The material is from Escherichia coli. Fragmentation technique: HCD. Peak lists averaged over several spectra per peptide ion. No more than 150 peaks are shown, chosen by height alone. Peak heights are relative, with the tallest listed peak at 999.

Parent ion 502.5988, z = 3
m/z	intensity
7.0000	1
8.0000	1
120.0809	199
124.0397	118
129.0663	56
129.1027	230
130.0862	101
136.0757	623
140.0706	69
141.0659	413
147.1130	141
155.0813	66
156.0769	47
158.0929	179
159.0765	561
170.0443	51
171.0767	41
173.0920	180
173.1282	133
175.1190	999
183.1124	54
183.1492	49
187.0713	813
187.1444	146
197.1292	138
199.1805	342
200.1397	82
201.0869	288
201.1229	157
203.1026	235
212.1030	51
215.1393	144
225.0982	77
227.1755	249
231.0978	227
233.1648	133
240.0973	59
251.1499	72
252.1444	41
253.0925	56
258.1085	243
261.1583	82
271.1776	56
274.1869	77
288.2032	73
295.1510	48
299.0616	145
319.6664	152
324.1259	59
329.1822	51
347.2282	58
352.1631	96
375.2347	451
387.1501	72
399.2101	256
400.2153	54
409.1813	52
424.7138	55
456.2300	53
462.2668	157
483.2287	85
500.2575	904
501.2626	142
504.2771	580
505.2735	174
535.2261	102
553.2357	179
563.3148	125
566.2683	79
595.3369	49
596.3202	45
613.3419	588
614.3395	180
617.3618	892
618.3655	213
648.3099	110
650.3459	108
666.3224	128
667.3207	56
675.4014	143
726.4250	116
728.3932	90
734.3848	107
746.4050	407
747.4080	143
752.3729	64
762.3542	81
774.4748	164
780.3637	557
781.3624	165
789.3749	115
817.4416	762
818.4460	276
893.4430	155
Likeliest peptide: VDHGGSINILTSHR (99%)
Modified residues: none
Calculated monoisotopic mass: 1504.7746 Da
Explained intensity: 30%
Backbone bonds with an ion: 9 of 13
Order not shown by the fragments: V1-H3, G5-S6, S12-H13
What each peak is: 175.12: y1, 399.21: y3, 500.26: y4, 613.34: y5, 726.43: y6, 352.16: b3, 409.18: b4, 553.24: b6, 666.32: b7, 780.36: b8, 893.44: b9, 158.09: y1-NH3, 295.15: y2-NH3, 483.23: y4-NH3, 595.34: y5-H2O, 596.32: y5-NH3, 535.23: b6-H2O, 648.31: b7-H2O, 762.35: b8-H2O, 752.37: a8, 400.22: y3 M+1, 501.26: y4 M+1, 614.34: y5 M+1, 667.32: b7 M+1, 781.36: b8 M+1